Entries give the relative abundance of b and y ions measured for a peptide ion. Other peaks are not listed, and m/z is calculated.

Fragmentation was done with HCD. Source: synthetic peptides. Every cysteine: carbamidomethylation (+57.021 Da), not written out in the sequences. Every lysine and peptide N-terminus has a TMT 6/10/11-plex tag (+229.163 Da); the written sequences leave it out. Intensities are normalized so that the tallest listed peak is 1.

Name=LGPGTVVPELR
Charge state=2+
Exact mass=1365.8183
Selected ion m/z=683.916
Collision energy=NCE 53
          mz         Int.        label
     175.119         1.00           y1
     288.203         0.81           y2
     343.254         0.49           b1
     400.276         0.42           b2
     417.246         0.01           y3
     514.298         0.20           y4
     554.350         0.24           b4
     613.367         0.04           y5
     655.398         0.34           b5
     712.435         0.02           y6
     754.466         0.10           b6
     853.534         0.01           b7
     870.504         0.01           y8
    1024.579         0.02          y10

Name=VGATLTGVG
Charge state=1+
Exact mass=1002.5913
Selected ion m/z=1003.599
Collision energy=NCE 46
          mz         Int.        label
     175.108         0.02           y2
     329.239         0.55           b1
     386.260         1.00           b2
     457.297         0.76           b3
     558.345         0.27           b4
     671.429         0.04           b5

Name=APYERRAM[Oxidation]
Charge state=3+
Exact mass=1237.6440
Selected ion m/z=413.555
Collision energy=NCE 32
          mz         Int.        label
     166.053         0.08           y1
     237.090         0.02           y2
     275.150         0.08         y4++
     301.207         1.00           b1
     393.191         0.03           y3
     398.260         0.12           b2
     423.737         0.08         b5++
     469.729         0.07         y7++
     501.788         0.05         b6++
     537.306         0.16         b7++
     561.323         0.26           b3
     690.366         0.16           b4